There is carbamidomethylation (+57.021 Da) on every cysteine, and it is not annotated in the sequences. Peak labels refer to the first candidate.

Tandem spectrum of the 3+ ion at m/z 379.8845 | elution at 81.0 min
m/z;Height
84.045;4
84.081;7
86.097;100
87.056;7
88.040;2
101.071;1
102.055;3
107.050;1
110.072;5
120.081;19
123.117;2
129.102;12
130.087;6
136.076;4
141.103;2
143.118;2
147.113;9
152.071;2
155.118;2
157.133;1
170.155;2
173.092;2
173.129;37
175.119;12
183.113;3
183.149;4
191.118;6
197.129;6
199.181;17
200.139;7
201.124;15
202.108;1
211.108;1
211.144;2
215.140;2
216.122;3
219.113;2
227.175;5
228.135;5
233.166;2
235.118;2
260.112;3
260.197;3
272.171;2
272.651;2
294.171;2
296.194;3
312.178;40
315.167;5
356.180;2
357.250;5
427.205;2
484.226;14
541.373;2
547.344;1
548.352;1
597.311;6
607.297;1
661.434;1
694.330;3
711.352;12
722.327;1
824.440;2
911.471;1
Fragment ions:
imm. L/I: 86.097
imm. N: 87.056
imm. D: 88.040
imm. H: 110.072
internal-LS-CO: 173.129
y1: 175.119
internal-LS-H2O: 183.113
a2: 199.181
internal-LN-CO: 200.139
internal-LS: 201.124
b2: 227.175
internal-LN: 228.135
b3-H2O: 296.194
y2: 312.178
internal-SLN: 315.167
y6++: 356.180
y3: 427.205
y4: 484.226
y5: 597.311
y6-NH3: 694.330
y6: 711.352
y7: 824.440
y8: 911.471
Best match: ILSLNIGDHR [99%]
Molecular formula: C49H84N16O15
Calculated mass: 1136.6302 Da
Precursor error: +1.3 ppm
Matched intensity: 70%
Bonds covered: 8 of 9
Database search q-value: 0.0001
From protein: Tripeptidyl-peptidase 2 (tpp-2, Q09541)
Position in protein: 341-350
Organism: Caenorhabditis elegans
Observed mass: 1136.632 Da
Order not shown by the fragments: none

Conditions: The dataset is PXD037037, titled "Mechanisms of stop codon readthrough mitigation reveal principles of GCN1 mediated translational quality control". The study covers Caenorhabditis elegans and Homo sapiens. Proteolysis was carried out with trypsin. The spectra come from Q Exactive HF, and fragmentation was by HCD.